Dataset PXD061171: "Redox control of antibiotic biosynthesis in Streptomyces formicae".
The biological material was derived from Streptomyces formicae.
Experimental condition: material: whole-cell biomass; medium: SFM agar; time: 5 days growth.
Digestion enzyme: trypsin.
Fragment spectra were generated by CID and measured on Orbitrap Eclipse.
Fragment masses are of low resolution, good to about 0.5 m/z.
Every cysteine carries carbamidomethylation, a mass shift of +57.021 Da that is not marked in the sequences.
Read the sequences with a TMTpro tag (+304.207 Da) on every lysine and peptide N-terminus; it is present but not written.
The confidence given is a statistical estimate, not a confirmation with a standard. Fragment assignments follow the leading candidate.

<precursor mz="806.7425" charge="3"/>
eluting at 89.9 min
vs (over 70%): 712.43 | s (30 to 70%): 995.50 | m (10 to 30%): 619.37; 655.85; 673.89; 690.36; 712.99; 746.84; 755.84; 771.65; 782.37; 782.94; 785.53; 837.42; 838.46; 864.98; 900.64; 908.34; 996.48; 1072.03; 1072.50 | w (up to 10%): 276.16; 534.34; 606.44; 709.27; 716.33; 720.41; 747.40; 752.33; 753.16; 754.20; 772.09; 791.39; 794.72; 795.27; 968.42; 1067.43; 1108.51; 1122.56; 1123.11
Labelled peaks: 276.16 = y2 +TR, 619.37 = y5 +DEV, 690.36 = y6 +A, 837.42 = y7 +F, 908.34 = y8 +A, 995.50 = y9 +S, 1108.51 = y10 +L, 606.44 = b3 +STI, 720.41 = b4 +N, 968.42 = b6 +TM(+15.99), 534.34 = b7^2 +V, 655.85 = b9^2 +DQ, 712.43 = b10^2 +L, 755.84 = b11^2 +S, 791.39 = b12^2 +A, 864.98 = b13^2 +F, 900.64 = b14^2 +A, 1072.03 = b17^2 +DEV, 1122.56 = b18^2 +T, 746.84 = b11-H2O^2, 782.37 = b12-H2O^2, 838.46 = y7 13C, 996.48 = y9 13C
Possible peptides: {"STINTM(+15.99)VDQLSAFADEVTR": 0.99}
Mods: oxidation on M6 | Theoretical neutral mass: 2417.2069 Da | Matched intensity: 74% | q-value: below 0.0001 | From protein: Circadian input-output histidine kinase CikA (KY5_2675, A0A291Q895) | Taxon: Streptomyces formicae | Neutral mass: 2417.206 Da | Residues whose order the peaks leave open: S1-I3, T5-M6, D8-Q9, D15-V17